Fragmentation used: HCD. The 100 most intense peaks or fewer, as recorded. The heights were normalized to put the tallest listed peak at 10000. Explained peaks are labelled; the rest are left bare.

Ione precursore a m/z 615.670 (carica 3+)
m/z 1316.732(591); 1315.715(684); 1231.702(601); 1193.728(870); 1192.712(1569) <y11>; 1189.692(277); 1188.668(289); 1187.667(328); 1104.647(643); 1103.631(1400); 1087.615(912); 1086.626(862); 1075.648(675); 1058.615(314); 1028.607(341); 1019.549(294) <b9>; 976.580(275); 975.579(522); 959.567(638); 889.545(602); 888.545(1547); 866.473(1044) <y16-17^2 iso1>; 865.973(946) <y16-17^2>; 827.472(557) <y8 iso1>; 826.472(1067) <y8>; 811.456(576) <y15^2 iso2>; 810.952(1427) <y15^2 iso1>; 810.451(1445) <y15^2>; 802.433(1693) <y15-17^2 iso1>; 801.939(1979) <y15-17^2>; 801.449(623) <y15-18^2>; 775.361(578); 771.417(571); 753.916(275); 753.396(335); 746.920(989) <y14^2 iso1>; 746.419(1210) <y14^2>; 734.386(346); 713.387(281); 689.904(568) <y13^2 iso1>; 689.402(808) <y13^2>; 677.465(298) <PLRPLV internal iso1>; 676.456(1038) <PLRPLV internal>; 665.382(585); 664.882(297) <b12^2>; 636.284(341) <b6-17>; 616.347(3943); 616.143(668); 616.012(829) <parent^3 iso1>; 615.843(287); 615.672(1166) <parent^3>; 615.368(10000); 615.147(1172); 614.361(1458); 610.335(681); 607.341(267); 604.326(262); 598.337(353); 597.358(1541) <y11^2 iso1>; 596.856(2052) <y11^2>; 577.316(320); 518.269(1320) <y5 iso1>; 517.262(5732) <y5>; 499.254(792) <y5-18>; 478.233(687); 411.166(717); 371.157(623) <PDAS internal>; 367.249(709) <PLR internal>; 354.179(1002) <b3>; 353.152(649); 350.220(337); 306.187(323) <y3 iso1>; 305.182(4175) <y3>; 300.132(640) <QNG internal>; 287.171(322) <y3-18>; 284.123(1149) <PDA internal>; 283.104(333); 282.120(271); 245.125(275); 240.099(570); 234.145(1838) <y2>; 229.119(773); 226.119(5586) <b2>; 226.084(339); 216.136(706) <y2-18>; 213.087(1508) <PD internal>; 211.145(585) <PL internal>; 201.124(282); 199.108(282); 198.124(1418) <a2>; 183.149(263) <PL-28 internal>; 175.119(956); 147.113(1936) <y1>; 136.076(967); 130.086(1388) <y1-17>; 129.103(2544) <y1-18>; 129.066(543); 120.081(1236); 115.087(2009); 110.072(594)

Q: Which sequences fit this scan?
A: PQQNGQPLRPLVPDASK [99%]

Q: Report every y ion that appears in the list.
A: y1, y2, y3, y5, y8, y11, y13, y14 and y15.

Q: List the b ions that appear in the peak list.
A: b2, b3, b9 and b12.